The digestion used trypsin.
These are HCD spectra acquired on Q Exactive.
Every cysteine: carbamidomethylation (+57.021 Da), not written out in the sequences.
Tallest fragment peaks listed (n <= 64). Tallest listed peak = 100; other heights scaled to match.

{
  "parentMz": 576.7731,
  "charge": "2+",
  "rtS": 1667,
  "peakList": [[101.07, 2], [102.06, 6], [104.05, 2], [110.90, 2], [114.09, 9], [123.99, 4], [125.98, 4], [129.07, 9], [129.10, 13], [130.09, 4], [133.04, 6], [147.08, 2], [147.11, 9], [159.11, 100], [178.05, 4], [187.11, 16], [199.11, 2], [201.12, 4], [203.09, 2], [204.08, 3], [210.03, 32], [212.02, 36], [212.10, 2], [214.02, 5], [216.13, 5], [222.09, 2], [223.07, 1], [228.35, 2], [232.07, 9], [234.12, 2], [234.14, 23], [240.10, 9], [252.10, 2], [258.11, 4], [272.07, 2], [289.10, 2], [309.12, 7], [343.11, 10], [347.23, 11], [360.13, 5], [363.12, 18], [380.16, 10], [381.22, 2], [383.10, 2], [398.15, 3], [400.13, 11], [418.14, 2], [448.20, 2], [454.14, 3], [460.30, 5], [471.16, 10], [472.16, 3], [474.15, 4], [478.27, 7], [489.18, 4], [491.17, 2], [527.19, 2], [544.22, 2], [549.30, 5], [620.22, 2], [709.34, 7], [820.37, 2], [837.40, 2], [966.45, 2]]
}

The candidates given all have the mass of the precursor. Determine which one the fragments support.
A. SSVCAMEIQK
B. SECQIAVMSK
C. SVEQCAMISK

C fits best.

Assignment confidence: 99%
Interpreted peaks:
y1 147.11
y2 234.14
y3 347.23
y4 478.27
y5 549.30
y6 709.34
y7 837.40
y8 966.45
b2 187.11
y1-H2O 129.10
y1-NH3 130.09
y2-H2O 216.13
y7-NH3 820.37
a2 159.11
int(IS) 201.12
int(AM) 203.09
int(CA-CO) 204.08
int(CA) 232.07
int(EQ-H2O) 240.10
int(EQ) 258.11
int(QC) 289.10
int(QCA) 360.13
int(CAM) 363.12
int(EQC-H2O) 400.13
int(EQC) 418.14
int(EQCA) 489.18
int(QCAM) 491.17
immonium Q 101.07
immonium E 102.06
immonium M 104.05
immonium C(cam) 133.04